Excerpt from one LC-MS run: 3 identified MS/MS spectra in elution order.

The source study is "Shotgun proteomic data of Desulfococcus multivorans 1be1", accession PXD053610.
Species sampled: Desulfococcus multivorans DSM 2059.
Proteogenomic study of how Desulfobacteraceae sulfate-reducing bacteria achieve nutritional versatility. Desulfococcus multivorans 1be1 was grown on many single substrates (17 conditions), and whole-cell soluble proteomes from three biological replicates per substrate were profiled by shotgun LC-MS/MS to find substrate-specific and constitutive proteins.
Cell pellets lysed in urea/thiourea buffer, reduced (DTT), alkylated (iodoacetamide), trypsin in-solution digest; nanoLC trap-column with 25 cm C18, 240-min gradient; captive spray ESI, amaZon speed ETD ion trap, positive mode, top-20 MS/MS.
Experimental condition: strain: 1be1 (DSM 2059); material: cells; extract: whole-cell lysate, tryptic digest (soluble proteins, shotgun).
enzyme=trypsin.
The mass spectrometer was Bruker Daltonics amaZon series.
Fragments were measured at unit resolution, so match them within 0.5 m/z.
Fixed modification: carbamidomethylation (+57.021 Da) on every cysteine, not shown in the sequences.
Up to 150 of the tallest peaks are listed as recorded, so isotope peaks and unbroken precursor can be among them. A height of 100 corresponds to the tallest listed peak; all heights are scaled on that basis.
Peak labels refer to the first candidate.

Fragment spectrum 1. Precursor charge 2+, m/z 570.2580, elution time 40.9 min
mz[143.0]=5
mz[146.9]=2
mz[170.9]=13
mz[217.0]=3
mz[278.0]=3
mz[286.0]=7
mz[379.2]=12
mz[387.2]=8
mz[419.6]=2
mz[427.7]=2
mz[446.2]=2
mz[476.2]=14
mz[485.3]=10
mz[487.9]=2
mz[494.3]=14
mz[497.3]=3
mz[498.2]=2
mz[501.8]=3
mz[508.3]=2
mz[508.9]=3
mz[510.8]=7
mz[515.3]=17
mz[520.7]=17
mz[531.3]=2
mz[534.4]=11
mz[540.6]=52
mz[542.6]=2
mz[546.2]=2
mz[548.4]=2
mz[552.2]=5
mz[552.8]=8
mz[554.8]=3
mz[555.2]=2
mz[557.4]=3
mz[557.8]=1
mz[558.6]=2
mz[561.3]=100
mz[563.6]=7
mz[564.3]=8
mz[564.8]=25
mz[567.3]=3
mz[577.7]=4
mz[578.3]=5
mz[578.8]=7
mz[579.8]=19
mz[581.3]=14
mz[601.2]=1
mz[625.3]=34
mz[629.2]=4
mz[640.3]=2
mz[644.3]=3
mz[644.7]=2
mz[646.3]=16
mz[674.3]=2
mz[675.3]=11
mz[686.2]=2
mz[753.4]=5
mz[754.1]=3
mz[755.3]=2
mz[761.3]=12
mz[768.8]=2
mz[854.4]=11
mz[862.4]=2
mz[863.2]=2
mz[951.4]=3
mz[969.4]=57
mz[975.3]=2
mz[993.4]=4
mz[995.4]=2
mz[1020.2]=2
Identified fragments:
278.0,y2 +MK
379.2,y3 +T
494.3,y4 +D
625.3,y5 +M
753.4,y6 +Q
854.4,y7 +T
969.4,y8 +D
485.3,y8^2
286.0,b3 +AVD
387.2,b4 +T
515.3,b5 +Q
646.3,b6 +M
761.3,b7 +D
862.4,b8 +T
993.4,b9 +M
951.4,y8-18
497.3,b5-18
629.2,b6-17
476.2,y4-18 or y8-18^2
561.3,p-18^2
Matches:
* AVDTQMDTMK 99%
Explained intensity: 54% | Organism: Desulfococcus multivorans | Observed mass: 1138.501 Da | Order not fixed by the main ion series: A1-V2

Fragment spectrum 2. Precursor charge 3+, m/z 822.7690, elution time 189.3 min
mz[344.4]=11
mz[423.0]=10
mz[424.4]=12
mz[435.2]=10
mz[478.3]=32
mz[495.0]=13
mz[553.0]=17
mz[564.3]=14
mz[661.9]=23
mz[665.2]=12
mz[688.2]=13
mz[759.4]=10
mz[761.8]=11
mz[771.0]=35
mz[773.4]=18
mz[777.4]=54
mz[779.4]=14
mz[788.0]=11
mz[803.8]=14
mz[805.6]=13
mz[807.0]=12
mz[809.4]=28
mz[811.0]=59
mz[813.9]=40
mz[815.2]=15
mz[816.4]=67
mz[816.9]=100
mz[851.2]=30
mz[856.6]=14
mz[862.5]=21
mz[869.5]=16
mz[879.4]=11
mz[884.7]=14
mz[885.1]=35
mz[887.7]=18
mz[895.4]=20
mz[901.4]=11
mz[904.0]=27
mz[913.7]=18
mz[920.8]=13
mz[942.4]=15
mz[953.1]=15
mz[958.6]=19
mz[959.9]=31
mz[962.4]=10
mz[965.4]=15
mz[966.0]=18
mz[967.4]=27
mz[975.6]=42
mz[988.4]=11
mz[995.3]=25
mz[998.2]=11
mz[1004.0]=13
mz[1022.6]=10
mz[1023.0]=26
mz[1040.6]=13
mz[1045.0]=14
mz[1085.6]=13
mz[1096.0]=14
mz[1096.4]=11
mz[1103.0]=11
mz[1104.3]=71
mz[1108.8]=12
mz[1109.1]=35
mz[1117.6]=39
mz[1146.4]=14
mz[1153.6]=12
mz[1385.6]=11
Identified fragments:
478.3,y4
777.4,y14^2
851.2,y15^2 +F
958.6,y17^2 +TN
1022.6,y19^2 +GA
1104.3,y20^2 +Y
423.0,b3 +MQY
959.9,b17^2
995.3,b18^2 +A
1117.6,b20^2 +VF
1146.4,b21^2 +G
1109.1,b20-18^2 or b10
816.9,p-18^3
Matches:
* MQYGATNFPVKPVLEEIAVFGR 99%
Explained intensity: 32% | Organism: Desulfococcus multivorans | Observed mass: 2465.285 Da | Order not fixed by the main ion series: M1-Q2, G4-A5, T6-N7, P9-I17, V19-F20

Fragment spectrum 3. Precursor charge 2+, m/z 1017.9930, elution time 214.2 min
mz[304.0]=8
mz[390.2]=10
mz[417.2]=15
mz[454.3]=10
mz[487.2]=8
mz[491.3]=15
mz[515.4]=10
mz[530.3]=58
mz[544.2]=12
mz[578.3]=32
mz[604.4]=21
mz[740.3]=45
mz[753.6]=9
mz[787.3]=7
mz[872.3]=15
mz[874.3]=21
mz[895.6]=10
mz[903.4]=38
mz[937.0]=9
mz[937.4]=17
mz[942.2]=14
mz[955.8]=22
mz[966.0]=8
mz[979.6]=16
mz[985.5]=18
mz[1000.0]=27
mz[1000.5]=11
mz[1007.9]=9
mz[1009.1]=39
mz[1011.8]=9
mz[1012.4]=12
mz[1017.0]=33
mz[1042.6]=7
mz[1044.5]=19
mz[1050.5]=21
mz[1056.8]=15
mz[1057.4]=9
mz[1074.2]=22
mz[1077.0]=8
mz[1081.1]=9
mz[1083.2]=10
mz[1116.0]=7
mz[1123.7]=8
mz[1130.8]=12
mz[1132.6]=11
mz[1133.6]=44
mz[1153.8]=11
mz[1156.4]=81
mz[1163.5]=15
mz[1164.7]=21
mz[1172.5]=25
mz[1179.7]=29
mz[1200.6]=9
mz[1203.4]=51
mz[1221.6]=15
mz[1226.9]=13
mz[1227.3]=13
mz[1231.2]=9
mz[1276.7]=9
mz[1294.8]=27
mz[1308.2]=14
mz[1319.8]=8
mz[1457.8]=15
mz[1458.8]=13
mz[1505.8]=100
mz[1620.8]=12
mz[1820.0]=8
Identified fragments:
390.2,y3 +NEK
491.3,y4 +T
578.3,y5 +S
872.3,y7 +MY
985.5,y8 +L
1132.6,y9 +F
1505.8,y12 +PLY
753.6,y12^2
1620.8,y13 +D
530.3,b5
740.3,b7 +PL
903.4,b8 +Y
1050.5,b9 +F
1294.8,b11 +LM
1457.8,b12 +Y
1276.7,b11-18
1009.1,p-18^2
1458.8,b12 isotope
Matches:
* LGMLDPLYFLMYSTNEK 99%
Explained intensity: 38% | Organism: Desulfococcus multivorans | Observed mass: 2033.971 Da | Order not fixed by the main ion series: L1-L4, P6-L7, N15-K17